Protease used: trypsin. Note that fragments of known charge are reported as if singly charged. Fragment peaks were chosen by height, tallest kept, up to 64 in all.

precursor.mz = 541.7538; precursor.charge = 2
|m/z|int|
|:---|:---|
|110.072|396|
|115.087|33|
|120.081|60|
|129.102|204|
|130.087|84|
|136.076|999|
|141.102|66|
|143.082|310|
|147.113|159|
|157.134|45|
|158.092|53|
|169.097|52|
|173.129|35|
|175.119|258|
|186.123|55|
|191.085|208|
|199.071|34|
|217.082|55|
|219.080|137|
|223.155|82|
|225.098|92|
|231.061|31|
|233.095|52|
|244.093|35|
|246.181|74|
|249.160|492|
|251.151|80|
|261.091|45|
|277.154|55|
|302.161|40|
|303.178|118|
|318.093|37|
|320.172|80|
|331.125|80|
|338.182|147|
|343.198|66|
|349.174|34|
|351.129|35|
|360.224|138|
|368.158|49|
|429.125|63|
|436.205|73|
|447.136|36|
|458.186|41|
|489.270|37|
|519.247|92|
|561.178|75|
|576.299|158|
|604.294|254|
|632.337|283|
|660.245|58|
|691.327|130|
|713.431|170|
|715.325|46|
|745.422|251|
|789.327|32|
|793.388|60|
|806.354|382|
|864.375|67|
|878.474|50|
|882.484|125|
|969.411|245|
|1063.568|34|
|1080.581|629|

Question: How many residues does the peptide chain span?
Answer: Peptide length = 9 residues.

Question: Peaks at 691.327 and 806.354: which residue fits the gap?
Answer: gap=115.027; residue=aspartate (D); residue mass=115.027

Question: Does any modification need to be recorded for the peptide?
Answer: No, nothing to report.

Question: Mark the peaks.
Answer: {"136.076": "imm Y", "249.160": "a2", "806.354": "y7", "969.411": "y8", "129.102": "y1-H2O", "147.113": "y1", "576.299": "y5", "360.224": "y3", "691.327": "y6", "130.087": "y1-NH3", "331.125": "SEN internal", "246.181": "y2", "343.198": "y3-NH3", "277.154": "b2", "318.093": "DDS internal", "489.270": "y4", "447.136": "DDSE internal", "789.327": "y7-NH3"}

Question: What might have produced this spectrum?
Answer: IYDDSENVK
Assignment confidence: 0.99